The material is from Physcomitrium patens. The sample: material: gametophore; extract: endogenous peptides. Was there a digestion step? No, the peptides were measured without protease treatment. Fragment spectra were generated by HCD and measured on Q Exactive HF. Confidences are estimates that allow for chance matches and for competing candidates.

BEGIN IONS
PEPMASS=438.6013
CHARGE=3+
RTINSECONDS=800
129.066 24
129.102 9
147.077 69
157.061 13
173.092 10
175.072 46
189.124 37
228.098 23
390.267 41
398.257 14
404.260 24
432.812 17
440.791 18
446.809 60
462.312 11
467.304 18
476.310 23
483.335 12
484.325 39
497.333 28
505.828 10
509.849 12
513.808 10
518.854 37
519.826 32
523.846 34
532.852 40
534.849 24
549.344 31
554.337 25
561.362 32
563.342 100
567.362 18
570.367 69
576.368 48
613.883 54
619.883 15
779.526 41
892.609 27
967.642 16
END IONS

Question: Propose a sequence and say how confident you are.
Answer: SSATPKRKVAVLG
Assignment confidence: 0.99

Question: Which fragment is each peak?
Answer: a2 at 147.077, b2-18 at 157.061, int(AT) at 173.092, b2 at 175.072, y2 at 189.124, b3-18 at 228.098, y9^2 at 484.325, b10^2 at 513.808, y10^2 at 534.849, b11-18^2 at 554.337, y11-18^2 at 561.362, b11^2 at 563.342, y11^2 at 570.367, y12^2 at 613.883, b12^2 at 619.883, y9 at 967.642

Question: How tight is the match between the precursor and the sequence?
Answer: The expected m/z is 438.6015, making the error -0.5 ppm.